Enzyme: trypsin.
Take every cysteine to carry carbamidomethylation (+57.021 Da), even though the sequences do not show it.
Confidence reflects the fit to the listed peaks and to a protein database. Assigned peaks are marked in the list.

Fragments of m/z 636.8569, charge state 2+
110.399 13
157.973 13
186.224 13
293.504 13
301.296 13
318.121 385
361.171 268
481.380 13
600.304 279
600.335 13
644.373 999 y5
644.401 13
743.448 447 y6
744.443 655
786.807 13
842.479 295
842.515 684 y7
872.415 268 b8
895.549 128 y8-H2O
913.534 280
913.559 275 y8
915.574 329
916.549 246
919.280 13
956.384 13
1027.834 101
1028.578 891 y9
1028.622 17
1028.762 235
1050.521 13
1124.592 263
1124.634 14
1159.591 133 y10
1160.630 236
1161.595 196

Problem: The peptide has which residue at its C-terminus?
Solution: Arginine (R).

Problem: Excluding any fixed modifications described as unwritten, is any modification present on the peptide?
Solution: No, nothing to report.

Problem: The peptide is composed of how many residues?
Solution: It has 11 residues.

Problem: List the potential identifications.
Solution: IMDAVVDQLLR (confidence 99%)

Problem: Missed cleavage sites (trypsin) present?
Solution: None were missed.